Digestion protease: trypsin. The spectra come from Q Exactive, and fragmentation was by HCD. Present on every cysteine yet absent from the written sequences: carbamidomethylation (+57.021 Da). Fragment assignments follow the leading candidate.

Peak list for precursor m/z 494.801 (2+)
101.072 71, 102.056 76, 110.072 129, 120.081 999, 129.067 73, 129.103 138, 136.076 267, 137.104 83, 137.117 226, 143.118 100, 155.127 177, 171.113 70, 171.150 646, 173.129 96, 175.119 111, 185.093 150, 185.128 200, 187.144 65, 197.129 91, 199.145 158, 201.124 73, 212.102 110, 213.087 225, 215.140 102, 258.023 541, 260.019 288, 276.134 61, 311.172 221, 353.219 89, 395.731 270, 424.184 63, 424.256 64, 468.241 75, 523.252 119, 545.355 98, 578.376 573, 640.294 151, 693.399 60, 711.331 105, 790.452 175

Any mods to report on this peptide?
Yes, this peptide carries a heavy SILAC label on K9.

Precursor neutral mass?
Taking the proton mass 1.00728 off the m/z and then multiplying by 2 gives 987.587 Da.

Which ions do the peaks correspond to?
y1-H2O+ = 137.117, y1+ = 155.127, a2+ = 171.150, b2+ = 199.145, internal PNV = 311.172, y7++ = 395.731, internal PDPN = 424.184, internal PNVI = 424.256, internal PDPNV = 523.252, y5+ = 578.376, y6+ = 693.399, y7+ = 790.452

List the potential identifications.
VVPDPNVIK(+8.01) [99%]

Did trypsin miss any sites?
No missed sites.

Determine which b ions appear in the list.
b2.